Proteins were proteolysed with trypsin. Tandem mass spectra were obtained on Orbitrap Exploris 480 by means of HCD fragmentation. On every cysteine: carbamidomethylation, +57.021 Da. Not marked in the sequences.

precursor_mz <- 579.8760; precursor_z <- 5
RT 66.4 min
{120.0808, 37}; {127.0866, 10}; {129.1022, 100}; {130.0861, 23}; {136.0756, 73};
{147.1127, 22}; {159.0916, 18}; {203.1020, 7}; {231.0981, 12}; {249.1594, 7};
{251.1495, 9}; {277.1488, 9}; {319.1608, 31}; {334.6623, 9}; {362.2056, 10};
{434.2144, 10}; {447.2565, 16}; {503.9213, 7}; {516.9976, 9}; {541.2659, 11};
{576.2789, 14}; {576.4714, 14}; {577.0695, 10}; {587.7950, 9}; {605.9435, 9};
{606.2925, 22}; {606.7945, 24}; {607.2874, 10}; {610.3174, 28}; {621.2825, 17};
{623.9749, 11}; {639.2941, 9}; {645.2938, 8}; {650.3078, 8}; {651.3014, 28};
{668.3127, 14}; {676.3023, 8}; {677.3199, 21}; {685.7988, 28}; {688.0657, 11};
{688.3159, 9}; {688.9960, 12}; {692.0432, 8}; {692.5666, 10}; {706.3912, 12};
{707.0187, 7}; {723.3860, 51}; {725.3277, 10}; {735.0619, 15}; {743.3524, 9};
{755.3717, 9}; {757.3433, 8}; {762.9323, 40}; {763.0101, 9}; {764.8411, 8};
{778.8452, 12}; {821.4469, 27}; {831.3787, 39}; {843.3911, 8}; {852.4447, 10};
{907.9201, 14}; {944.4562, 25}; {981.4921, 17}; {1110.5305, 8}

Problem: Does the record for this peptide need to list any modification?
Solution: No, none to report.

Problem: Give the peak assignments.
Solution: 147.1127 (y1 +K), 319.1608 (y3 +GD), 447.2565 (y4 +K), 610.3174 (y5 +Y), 362.2056 (y6^2+ +L), 852.4447 (y7 +E), 981.4921 (y8 +E), 1110.5305 (y9 +E), 606.2925 (y10^2+ +T), 907.9201 (y14^2+), 651.3014 (y15^3+ +H), 688.9960 (y16^3+ +L), 743.3524 (y17^3+ +Y), 434.2144 (b3 +YRN), 668.3127 (b5 +FS), 334.6623 (b5^2+), 831.3787 (b6 +Y), 944.4562 (b7 +L), 541.2659 (b8^2+ +H), 621.2825 (b9^2+ +C), 685.7988 (b10^2+ +E), 778.8452 (b11^2+ +W), 129.1022 (y1-H2O), 130.0861 (y1-NH3), 650.3078 (b5-H2O), 576.2789 (prec-H2O^5+), 576.4714 (prec-NH3^5+), 203.1020 (TE-CO internal), 231.0981 (TE internal), 251.1495 (LH internal), 120.0808 (imm. F), 136.0756 (imm. Y), 159.0916 (imm. W), 606.7945 (y10^2+ iso1)

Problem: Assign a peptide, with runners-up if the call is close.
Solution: YRNFSYLHCEWKTEEELYKGDK
Probability correct: 0.99

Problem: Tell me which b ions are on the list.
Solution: b3, b5, b6, b7, b8, b9, b10 and b11.

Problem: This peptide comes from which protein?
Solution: Chromodomain-helicase-DNA-binding protein 7 (LOC113501251, A0A7E5WBN9), residues 1421 to 1442.

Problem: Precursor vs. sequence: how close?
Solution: The m/z should be 579.8740 in theory, so the error is +3.5 ppm.

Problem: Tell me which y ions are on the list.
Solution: y1, y3, y4, y5, y6, y7, y8, y9, y10, y14, y15, y16 and y17.